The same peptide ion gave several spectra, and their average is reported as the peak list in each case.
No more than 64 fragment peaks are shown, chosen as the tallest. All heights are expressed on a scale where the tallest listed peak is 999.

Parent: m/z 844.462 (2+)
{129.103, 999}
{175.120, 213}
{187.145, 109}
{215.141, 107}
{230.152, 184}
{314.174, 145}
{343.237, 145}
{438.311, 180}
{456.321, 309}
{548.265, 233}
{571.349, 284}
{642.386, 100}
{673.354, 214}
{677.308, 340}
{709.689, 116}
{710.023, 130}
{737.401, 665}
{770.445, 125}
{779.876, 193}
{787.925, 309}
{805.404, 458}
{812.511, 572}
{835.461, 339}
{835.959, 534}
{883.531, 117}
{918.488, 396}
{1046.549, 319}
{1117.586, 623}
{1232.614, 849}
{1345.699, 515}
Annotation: 1232.614 = y10, 737.401 = y12(2+), 1117.586 = y9, 835.959 = precursor-NH3(2+), 1345.699 = y11, 805.404 = y6, 918.488 = y7, 677.308 = y5, 835.461 = precursor-H2O(2+), 1046.549 = y8, 787.925 = y13(2+), 456.321 = b4, 571.349 = b5, 548.265 = y4, 673.354 = y11(2+), 175.120 = y1, 230.152 = TK internal, 438.311 = b4-H2O, 343.237 = b3, 770.445 = b7, 883.531 = b8, 187.145 = a2, 215.141 = b2, 642.386 = b6
Peptide call: LTKLDAQLKEQMNR
Assignment confidence: 99%
Modifications: none
Calculated mass: 1686.9087 Da
Order not shown by the fragments: Q11-N13

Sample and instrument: The sample under study is from Escherichia coli. The peptide ions were fragmented by HCD.